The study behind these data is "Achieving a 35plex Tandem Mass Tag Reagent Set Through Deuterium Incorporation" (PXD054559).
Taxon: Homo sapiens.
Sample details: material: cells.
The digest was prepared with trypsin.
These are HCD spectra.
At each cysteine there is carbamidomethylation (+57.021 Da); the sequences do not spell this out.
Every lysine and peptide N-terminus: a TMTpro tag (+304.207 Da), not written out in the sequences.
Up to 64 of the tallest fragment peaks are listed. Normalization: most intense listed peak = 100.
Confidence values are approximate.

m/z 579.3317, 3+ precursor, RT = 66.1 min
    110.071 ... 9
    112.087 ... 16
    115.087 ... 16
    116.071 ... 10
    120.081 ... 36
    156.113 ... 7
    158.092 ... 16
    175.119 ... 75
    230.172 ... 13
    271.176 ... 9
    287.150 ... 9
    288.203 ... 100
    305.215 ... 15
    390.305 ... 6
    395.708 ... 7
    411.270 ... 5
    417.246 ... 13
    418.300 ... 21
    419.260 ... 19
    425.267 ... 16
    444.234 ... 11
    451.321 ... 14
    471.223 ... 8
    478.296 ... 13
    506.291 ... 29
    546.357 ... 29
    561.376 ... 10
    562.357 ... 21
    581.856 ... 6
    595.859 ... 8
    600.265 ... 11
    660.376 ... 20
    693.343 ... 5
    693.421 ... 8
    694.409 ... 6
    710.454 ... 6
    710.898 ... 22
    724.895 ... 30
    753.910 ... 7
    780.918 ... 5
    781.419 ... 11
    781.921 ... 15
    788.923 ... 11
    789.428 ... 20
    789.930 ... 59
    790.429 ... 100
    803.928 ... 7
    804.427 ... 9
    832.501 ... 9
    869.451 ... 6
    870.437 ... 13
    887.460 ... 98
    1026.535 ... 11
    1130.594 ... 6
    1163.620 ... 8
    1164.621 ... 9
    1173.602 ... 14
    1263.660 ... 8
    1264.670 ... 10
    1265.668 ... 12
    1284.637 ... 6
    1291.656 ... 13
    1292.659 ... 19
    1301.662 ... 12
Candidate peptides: {"LQFRPPFEEIR": 0.99}
PTMs: only the fixed ones | Chemical formula: C75[13C]7H127N19[15N]2O20 | Precursor error: -0.5 ppm | Explained intensity: 53% | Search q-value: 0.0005 | Species: Homo sapiens | Neutral mass: 1734.973 Da | Order not shown by the fragments: P6-F7
Interpreted peaks: imm(R-17) at 112.087; imm(F) at 120.081; y1-17 at 158.092; y1 at 175.119; y2-17 at 271.176; y2 at 288.203; whole tag at 305.215; a1 at 390.305; y6^2 at 395.708; y3 at 417.246; b1 at 418.300; b4^2 at 425.267; y7^2 at 444.234; internal PPFE at 471.223; b2 at 546.357; b7^2 at 595.859; internal PPFEE at 600.265; b8^2 at 660.376; b3 at 693.421; b9^2 at 724.895; b4-17 at 832.501; y7-18 at 869.451; y7-17 at 870.437; y7 at 887.460; y8-17 at 1026.535; y9-17 at 1173.602; y10-17 at 1301.662